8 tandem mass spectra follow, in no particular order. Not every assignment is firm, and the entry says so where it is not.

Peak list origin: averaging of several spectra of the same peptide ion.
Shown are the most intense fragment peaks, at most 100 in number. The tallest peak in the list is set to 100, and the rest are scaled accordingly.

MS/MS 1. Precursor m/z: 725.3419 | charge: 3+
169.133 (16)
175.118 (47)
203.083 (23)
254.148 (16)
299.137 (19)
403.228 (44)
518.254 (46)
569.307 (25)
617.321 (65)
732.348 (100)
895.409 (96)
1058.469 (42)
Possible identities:
  MAIGPVIDN[+0.9840]GFYYDVDLDR: 99%
PTMs: deamidation on N9; Backbone bonds with an ion: 9 of 18; Organism: Escherichia coli
Fragment annotation:
y1+ +R 175.118
y3+ +LD 403.228
y4+ +D 518.254
y5+ +V 617.321
y6+ +D 732.348
y7+ +Y 895.409
y8+ +Y 1058.469
b2+ +MA 203.083
b6+ 569.307
GPV internal 254.148

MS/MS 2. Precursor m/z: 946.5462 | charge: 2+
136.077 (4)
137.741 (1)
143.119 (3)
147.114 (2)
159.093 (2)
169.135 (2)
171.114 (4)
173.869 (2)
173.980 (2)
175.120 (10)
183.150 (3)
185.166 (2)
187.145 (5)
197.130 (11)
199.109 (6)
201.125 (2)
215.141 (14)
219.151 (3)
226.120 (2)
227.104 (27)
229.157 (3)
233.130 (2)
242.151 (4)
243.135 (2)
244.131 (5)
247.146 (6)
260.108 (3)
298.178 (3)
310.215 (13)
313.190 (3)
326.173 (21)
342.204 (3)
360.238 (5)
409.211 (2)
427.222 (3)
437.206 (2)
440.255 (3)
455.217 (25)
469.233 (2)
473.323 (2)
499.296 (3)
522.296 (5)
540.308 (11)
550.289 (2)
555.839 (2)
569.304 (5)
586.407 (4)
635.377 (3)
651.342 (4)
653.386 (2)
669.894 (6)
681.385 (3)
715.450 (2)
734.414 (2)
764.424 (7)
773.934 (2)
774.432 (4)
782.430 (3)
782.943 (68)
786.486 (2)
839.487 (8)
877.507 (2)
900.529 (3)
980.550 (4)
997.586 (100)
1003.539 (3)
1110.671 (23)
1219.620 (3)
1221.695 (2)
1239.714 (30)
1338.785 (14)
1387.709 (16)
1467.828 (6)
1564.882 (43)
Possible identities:
  LTIPEVELPNAELLGKR: 99%
PTMs: none; Backbone bonds with an ion: 14 of 16; Organism: Escherichia coli
Fragment annotation:
y1+ +R 175.120
y3+ +GK 360.238
y4+ +L 473.323
y5+ +L 586.407
y6+ +E 715.450
y7+ +A 786.486
y8+ +N 900.529
y9+ +P 997.586
y9++ 499.296
y10+ +L 1110.671
y10++ 555.839
y11+ +E 1239.714
y12+ +V 1338.785
y12++ 669.894
y13+ +E 1467.828
y13++ 734.414
y14+ +P 1564.882
y14++ 782.943
y15++ +I 839.487
b2+ +LT 215.141
b6+ 653.386
b7+ +E 782.430
y9-NH3+ 980.550
y11-H2O+ 1221.695
y14-H2O++ 773.934
y14-NH3++ 774.432
b2-H2O+ 197.130
b3-H2O+ 310.215
b6-H2O+ 635.377
b7-H2O+ 764.424
b8-H2O+ 877.507
a2+ 187.145
LG-CO internal 143.119
LG internal 171.114
PE-CO internal 199.109
PE internal 227.104
EL internal 243.135
PEV internal 326.173
VEL internal 342.204
PEVE internal 455.217

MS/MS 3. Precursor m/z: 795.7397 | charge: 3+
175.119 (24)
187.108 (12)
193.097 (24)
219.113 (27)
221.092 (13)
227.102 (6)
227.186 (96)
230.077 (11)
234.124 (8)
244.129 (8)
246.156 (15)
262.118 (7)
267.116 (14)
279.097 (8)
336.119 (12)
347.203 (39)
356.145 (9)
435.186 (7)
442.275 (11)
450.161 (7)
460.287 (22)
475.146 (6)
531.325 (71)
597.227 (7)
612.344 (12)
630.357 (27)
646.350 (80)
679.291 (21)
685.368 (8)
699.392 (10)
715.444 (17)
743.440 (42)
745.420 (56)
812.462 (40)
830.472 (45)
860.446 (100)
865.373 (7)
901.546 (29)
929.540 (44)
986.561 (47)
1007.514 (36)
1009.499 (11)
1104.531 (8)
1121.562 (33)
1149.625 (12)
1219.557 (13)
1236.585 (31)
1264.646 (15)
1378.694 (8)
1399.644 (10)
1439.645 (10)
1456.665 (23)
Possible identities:
  LRATSTISVGYDNFDVDALTAR: 99%
PTMs: none; Backbone bonds with an ion: 17 of 21; Organism: Escherichia coli
Fragment annotation:
y1+ +R 175.119
y2+ +A 246.156
y3+ +T 347.203
y4+ +L 460.287
y5+ +A 531.325
y6+ +D 646.350
y7+ +V 745.420
y8+ +D 860.446
y9+ +F 1007.514
y10+ +N 1121.562
y11+ +D 1236.585
y12+ +Y 1399.644
y13+ +G 1456.665
b4+ 442.275
b6+ +ST 630.357
b7+ +I 743.440
b8+ +S 830.472
b9+ +V 929.540
b10+ +G 986.561
b11+ +Y 1149.625
b12+ +D 1264.646
b13+ +N 1378.694
y10-NH3+ 1104.531
y11-NH3+ 1219.557
y13-NH3+ 1439.645
b6-H2O+ 612.344
b8-H2O+ 812.462
a7+ 715.444
a9+ 901.546
SV internal 187.108
GY-CO internal 193.097
GY internal 221.092
DN internal 230.077
NF-CO internal 234.124
SVG internal 244.129
NF internal 262.118
YD internal 279.097
GYD internal 336.119
VGYD internal 435.186
GYDN internal 450.161

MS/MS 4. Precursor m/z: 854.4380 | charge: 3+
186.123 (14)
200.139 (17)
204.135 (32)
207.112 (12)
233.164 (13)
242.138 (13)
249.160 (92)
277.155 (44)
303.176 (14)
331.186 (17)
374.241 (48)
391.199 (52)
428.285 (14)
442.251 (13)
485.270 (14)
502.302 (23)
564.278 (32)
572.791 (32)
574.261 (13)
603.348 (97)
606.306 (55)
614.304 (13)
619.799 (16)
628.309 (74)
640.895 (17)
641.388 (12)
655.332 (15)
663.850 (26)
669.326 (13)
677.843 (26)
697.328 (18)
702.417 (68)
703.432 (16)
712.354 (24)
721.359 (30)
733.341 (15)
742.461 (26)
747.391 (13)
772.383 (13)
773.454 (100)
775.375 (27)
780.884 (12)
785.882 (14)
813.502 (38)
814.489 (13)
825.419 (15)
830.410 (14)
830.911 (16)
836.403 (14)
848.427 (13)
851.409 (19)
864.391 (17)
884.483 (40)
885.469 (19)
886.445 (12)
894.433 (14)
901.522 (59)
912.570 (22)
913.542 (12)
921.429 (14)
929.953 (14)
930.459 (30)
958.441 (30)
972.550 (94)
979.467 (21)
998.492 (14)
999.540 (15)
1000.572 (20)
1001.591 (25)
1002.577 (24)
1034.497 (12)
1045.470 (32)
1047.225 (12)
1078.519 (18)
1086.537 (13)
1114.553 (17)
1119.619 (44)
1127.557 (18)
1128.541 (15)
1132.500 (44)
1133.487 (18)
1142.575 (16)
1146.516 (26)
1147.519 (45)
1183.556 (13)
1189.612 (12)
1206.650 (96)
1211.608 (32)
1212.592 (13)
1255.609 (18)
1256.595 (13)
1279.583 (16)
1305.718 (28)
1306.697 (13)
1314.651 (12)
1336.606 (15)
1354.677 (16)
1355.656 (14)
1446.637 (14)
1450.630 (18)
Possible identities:
  LYNLKDHN[+0.9840]EQVSFAQAVTQGLGK: 85%
  LYN[+0.9840]LKDHNEQVSFAQAVTQGLGK: 10%
PTMs: deamidation on N8; Backbone bonds with an ion: 14 of 22; Organism: Escherichia coli
Fragment annotation for the first candidate:
y2+ +GK 204.135
y4+ +GL 374.241
y5+ +Q 502.302
y6+ +T 603.348
y7+ +V 702.417
y8+ +A 773.454
y10+ +AQ 972.550
y11+ +F 1119.619
y12+ +S 1206.650
y13+ +V 1305.718
b2+ +LY 277.155
b3+ +N 391.199
b9+ 1128.541
b10+ +Q 1256.595
b11+ +V 1355.656
b14++ +SFA 830.911
b16++ +QA 930.459
y2-H2O+ 186.123
y5-NH3+ 485.270
y9-H2O++ 442.251
b10-H2O++ 619.799
b11-H2O++ 669.326
a2+ 249.160
y7+ 13C 703.432

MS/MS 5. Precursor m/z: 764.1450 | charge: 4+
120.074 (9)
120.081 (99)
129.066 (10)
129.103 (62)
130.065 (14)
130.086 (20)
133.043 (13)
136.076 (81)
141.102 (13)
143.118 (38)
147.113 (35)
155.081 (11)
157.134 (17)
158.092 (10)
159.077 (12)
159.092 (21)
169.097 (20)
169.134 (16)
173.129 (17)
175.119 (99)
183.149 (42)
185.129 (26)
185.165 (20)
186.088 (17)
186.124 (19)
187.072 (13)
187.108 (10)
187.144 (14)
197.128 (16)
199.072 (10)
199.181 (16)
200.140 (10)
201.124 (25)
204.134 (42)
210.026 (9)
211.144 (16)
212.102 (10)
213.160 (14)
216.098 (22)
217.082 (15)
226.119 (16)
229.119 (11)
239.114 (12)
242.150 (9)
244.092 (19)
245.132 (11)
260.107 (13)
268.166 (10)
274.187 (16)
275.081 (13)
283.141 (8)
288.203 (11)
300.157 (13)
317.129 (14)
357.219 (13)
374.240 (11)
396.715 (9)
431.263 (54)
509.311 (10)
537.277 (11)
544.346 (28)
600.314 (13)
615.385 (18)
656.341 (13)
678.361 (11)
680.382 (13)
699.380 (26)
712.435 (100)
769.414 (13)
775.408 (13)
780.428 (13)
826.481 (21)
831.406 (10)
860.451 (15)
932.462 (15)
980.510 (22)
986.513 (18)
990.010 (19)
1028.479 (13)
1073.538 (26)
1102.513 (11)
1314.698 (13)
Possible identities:
  MGQQTLLLTHNIDTLGLMSC[+57.0215]NPAIGGIGK: 90%
PTMs: carbamidomethylation on C20; Backbone bonds with an ion: 10 of 28
Fragment annotation:
y1+ +K 147.113
y2+ +G 204.134
y4+ +GI 374.240
y5+ +G 431.263
y6+ +I 544.346
y7+ +A 615.385
y8+ +P 712.435
y9+ +N 826.481
y11+ +SC[+57.0215] 1073.538
y11++ 537.277
b3+ +MGQ 317.129
y1-H2O+ 129.103
y1-NH3+ 130.086
y2-H2O+ 186.124
y2-NH3+ 187.108
y4-NH3+ 357.219
b16-NH3++ 860.451
AIG internal 242.150
NPA internal 283.141
PAIGGI internal 509.311
immonium C(cam) 133.043

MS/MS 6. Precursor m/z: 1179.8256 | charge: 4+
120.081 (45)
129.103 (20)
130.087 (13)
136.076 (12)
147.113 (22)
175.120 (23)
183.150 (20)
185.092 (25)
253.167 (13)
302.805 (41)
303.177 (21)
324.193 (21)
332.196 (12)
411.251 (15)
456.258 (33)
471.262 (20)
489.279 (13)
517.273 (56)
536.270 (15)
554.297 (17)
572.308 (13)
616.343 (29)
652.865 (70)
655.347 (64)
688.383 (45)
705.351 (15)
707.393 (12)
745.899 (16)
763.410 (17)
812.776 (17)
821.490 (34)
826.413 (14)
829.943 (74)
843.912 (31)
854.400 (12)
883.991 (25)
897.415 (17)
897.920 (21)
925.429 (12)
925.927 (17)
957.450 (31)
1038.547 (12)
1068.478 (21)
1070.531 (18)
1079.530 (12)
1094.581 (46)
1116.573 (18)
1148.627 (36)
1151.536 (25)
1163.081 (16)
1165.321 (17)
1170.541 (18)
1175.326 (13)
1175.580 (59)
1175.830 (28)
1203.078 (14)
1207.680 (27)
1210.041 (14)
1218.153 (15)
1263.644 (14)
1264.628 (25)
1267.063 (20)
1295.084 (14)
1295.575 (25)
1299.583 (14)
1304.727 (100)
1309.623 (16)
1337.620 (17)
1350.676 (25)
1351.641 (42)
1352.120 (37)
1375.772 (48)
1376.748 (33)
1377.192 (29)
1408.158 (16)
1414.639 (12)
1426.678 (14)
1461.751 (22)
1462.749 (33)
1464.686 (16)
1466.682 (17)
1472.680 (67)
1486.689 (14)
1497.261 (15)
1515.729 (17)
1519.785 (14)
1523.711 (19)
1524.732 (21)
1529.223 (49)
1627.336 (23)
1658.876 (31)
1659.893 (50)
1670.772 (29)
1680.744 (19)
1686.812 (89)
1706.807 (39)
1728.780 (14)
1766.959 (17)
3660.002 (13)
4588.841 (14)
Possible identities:
  LRGEPSEGMLC[+57.0215]SFSELGISDDHN[+0.9840]GIIELPADAPIGTDIREYLK: 99%
PTMs: carbamidomethylation on C11 and deamidation on N23; Backbone bonds with an ion: 21 of 42
Fragment annotation:
y1+ +K 147.113
y6+ 821.490
y6++ 411.251
y9+ +GTD 1094.581
y10+ +I 1207.680
y11+ +P 1304.727
y11++ 652.865
y12+ +A 1375.772
y12++ 688.383
y13++ +D 745.899
y15+ +PA 1658.876
y15++ 829.943
y22+++ 812.776
y25++ +SDD 1377.192
b4+ 456.258
b8+ 826.413
b9+ +M 957.450
b10+ +L 1070.531
b13+ +C[+57.0215]SF 1464.686
b15+ +SE 1680.744
b16++ +L 897.415
b17++ +G 925.927
b23++ 1267.063
b24++ +G 1295.575
b25++ +I 1352.120
b32++ 1706.807
b33+++ +P 1170.541
y1-H2O+ 129.103
y1-NH3+ 130.087
b2-NH3+ 253.167
b12-H2O+ 1299.583
parent-H2O++++ 1175.326
parent-NH3++++ 1175.580
PS internal 185.092
immonium F 120.081
immonium Y 136.076
b16++ 13C 897.920
parent-NH3++++ 13C 1175.830
y15+ 13C 1659.893

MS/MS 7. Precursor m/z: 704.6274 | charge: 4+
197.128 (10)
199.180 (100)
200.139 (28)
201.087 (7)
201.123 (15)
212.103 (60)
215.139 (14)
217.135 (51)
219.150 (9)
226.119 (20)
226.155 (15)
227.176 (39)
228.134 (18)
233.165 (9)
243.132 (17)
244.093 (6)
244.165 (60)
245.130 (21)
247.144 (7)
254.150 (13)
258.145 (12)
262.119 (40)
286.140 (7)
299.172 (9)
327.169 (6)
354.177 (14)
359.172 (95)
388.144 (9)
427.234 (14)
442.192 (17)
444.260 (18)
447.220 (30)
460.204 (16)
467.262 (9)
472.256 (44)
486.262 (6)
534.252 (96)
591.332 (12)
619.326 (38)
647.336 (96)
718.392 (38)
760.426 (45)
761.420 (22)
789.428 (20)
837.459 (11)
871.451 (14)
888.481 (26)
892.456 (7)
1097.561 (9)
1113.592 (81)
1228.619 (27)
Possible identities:
  LLPN[+0.9840]FIFVANIESKDPQQIISGNEK: 55%
  LLPNFIFVAN[+0.9840]IESKDPQQIISGNEK: 35%
Organism: Escherichia coli
Fragment annotation for the first candidate:
y4+ 447.220
y5+ +S 534.252
y6+ +I 647.336
y7+ +I 760.426
y8+ +Q 888.481
y10+ +PQ 1113.592
y11+ +D 1228.619
b2+ +LL 227.176
y2-H2O+ 258.145
y8-NH3+ 871.451
a2+ 199.180
NI-CO internal 200.139
IS internal 201.123
IE-CO internal 215.139
FV-CO internal 219.150
PQ internal 226.119
NI internal 228.134
IE internal 243.132
NE internal 244.093
FV internal 247.144
ANI internal 299.172
PQQ internal 354.177
SGNE internal 388.144
ESKD internal 460.204
PQQI internal 467.262
y7+ 13C 761.420

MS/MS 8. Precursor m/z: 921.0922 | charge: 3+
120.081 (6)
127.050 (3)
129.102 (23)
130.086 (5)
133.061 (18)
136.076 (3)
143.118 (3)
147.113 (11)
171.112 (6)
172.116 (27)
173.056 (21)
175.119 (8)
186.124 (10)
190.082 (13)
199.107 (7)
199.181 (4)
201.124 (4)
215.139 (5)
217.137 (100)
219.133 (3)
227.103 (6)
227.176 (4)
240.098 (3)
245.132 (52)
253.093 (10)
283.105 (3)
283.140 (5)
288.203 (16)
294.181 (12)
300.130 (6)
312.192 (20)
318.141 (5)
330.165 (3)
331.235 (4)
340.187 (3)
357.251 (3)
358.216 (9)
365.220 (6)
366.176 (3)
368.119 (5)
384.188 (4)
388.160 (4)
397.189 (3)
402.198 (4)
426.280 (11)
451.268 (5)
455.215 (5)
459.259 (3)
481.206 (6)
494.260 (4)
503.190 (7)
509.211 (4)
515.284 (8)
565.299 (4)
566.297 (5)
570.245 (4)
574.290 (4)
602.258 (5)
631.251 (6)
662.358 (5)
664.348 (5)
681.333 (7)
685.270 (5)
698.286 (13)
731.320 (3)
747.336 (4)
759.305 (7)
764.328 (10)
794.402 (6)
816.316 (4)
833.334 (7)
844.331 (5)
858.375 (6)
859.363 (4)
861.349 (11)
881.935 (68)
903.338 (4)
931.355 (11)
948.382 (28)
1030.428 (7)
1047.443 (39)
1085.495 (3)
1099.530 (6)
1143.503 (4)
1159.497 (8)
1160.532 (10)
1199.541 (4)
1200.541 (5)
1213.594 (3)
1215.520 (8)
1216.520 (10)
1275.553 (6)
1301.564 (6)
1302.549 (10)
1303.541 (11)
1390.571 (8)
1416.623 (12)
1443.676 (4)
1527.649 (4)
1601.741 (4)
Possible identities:
  MILTDGKPEIDDDTGLVSYHDQQGN: 99%
PTMs: none; Backbone bonds with an ion: 13 of 24; Organism: Escherichia coli
Fragment annotation:
y1+ +N 133.061
y2+ +G 190.082
y3+ +Q 318.141
y6+ +HDQ 698.286
y7+ +Y 861.349
y8+ +S 948.382
y9+ +V 1047.443
y10+ +L 1160.532
b2+ +MI 245.132
b3+ +L 358.216
b4+ +T 459.259
b5+ +D 574.290
b13+ 1443.676
b15+ +TG 1601.741
y2-NH3+ 173.056
y3-H2O+ 300.130
y8-NH3+ 931.355
y9-NH3+ 1030.428
y10-NH3+ 1143.503
y11-H2O+ 1199.541
y20-H2O++ 1085.495
a2+ 217.137
GL-CO internal 143.118
GL internal 171.112
GK internal 186.124
PE-CO internal 199.107
IL-CO internal 199.181
LT internal 215.139
PE internal 227.103
IL internal 227.176
HD internal 253.093
LTD internal 330.165
PEI internal 340.187
SYH internal 388.160
TDGK internal 402.198
PEID internal 455.215
SYHD internal 503.190
HDQQ internal 509.211
PEIDD internal 570.245
PEIDDD internal 685.270
immonium Y 136.076
y11-H2O+ 13C 1200.541

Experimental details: Species: Escherichia coli. The experiment used HCD for fragmentation.